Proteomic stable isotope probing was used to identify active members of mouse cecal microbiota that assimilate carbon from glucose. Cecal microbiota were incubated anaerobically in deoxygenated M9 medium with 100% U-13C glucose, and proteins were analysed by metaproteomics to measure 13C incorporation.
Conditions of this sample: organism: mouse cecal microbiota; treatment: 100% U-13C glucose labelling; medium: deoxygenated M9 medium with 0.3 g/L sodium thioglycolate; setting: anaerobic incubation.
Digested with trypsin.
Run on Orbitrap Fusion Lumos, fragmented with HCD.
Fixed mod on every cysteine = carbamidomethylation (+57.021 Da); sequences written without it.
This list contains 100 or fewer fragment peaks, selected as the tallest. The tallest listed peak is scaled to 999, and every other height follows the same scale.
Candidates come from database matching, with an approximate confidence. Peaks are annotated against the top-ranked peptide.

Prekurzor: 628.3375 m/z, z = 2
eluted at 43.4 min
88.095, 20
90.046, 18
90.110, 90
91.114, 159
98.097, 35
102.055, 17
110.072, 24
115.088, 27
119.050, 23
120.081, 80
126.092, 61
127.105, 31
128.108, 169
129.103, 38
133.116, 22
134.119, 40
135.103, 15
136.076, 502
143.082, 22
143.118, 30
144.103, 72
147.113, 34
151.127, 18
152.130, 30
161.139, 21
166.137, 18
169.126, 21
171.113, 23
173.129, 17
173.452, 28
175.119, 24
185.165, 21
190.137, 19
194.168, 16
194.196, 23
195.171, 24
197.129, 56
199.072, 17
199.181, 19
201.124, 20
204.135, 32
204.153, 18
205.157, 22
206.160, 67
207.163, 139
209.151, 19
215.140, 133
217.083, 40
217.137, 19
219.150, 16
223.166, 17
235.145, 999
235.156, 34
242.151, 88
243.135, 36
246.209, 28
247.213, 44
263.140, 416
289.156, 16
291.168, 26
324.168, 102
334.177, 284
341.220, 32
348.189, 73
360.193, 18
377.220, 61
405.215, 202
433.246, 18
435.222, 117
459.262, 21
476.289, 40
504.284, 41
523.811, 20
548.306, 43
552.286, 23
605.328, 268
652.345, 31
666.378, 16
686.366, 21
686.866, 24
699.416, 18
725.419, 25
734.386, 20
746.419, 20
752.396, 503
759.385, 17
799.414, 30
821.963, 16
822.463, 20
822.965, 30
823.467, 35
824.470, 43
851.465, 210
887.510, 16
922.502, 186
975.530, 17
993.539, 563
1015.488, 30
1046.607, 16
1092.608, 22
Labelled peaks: 115.088 int(AA-28), 120.081 imm. F, 129.103 y1-18, 136.076 imm. Y, 143.082 int(AA), 143.118 int(VA-28), 147.113 y1, 171.113 int(VA), 173.129 int(LS-28), 201.124 int(LS), 204.135 y2, 235.145 a2, 242.151 int(VAA), 263.140 b2, 291.168 y3, 334.177 b3, 341.220 int(VAAV), 348.189 y4, 377.220 a4, 405.215 b4, 435.222 y5, 476.289 a5, 504.284 b5, 548.306 y6, 605.328 y7, 734.386 y8-18, 752.396 y8, 851.465 y9, 922.502 y10, 975.530 y11-18, 993.539 y11, 1092.608 y12
Peptide: YVAAVFGLSGSGK, 0.99
Modifications: none
Calculated mass: 1254.6608 Da
Explained intensity: 68%
Bond coverage: 12 of 12
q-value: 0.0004
Residues the ladder does not order: none